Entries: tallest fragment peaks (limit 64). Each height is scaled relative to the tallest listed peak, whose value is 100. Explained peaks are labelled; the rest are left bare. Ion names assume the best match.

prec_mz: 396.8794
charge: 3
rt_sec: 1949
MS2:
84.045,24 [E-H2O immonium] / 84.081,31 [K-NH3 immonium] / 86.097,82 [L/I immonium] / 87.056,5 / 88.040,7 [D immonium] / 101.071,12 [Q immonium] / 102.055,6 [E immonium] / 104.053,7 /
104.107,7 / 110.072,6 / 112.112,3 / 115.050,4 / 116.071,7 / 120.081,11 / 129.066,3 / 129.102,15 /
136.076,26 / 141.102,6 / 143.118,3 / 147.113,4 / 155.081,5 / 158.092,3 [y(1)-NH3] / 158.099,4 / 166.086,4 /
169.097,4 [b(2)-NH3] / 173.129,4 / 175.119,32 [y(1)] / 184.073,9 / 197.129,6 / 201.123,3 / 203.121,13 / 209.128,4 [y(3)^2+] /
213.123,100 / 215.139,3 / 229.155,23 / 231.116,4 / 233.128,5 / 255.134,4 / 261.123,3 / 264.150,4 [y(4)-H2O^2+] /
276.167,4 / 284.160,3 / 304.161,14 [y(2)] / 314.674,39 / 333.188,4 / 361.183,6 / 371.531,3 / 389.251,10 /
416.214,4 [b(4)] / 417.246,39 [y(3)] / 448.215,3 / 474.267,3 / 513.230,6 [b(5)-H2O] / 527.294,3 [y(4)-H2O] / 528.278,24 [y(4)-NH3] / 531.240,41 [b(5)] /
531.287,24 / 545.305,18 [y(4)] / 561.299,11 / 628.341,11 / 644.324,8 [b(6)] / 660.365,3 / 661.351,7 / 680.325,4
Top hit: KGETDLQLER
Confidence: near certain
Modified residues: none
Elemental formula: C49H85N15O19
Mass error: +1.5 ppm
Share of listed intensity explained: 46%
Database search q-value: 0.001
Source protein: Tubulin beta-2 chain (tbb-2, P52275)
Position in protein: 37-46
Taxon: Caenorhabditis elegans
Stretches of unproven order: K1-T4

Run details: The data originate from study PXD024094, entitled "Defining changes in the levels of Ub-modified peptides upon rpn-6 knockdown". In terms of species, the sample is from Caenorhabditis elegans. Study of how proteasome loss changes ubiquitinated peptides in young adult Caenorhabditis elegans. Day-5 adult worms were fed control vector RNAi or rpn-6 RNAi, and diGly-modified peptides were enriched and quantified label-free. Conditions of this sample: material: whole worms; genotype: wild type; time: day 5 of adulthood; extract: diGly (K-ε-GG) peptide enrichment; treatment: vector RNAi (control). Proteins were proteolysed with trypsin. Precursors were fragmented using HCD; instrument: Q Exactive HF.